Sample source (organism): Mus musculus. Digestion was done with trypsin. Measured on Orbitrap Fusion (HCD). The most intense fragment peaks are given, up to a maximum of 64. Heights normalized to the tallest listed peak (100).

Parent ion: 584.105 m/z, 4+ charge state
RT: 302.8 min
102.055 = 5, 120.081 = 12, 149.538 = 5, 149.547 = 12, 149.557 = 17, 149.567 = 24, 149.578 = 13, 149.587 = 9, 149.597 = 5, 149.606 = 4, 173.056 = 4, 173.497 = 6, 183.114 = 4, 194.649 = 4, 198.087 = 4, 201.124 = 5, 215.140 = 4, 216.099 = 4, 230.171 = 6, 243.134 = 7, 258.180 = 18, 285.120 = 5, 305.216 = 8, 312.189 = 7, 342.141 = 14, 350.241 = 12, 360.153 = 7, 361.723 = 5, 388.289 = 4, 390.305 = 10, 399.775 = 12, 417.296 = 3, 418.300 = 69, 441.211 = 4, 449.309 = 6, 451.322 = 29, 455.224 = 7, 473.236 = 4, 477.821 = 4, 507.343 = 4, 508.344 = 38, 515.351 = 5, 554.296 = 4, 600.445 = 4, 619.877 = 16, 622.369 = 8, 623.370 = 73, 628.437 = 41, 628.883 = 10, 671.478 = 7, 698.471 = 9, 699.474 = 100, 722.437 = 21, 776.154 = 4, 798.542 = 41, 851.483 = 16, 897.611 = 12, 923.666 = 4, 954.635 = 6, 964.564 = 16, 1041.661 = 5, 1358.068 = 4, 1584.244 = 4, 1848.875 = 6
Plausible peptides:
  [+304.2071]-LPLAVVGSNTIIEVN[+0.9840]GK[+304.2071]	almost certain, 99%
Modified residues: a TMTpro tag on the N-terminus, deamidation on N15 and a TMTpro tag on K17
Elemental formula: C93[13C]14H183N21[15N]4O31
Calculated monoisotopic mass: 2332.3863 Da
Cleavages seen: 14 of 16
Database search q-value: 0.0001
Precursor neutral mass: 2332.391 Da
Residues whose order the peaks leave open: N9-I11
Fragment annotation:
699.474 b4
623.370 y3
418.300 b1
628.437 b3
798.542 b5
508.344 y2
451.322 y1
722.437 y4
851.483 y5
964.564 y6
897.611 b6
390.305 a1
305.216 whole tag
671.478 a4
312.189 y3 2+
360.153 internal GSNT
243.134 internal IE
954.635 b7
1041.661 b8
102.055 immonium E
515.351 b2
361.723 y4 2+
198.087 internal NT-H2O
600.445 a3
173.056 internal N[+0.9840]G
216.099 internal NT
215.140 internal TI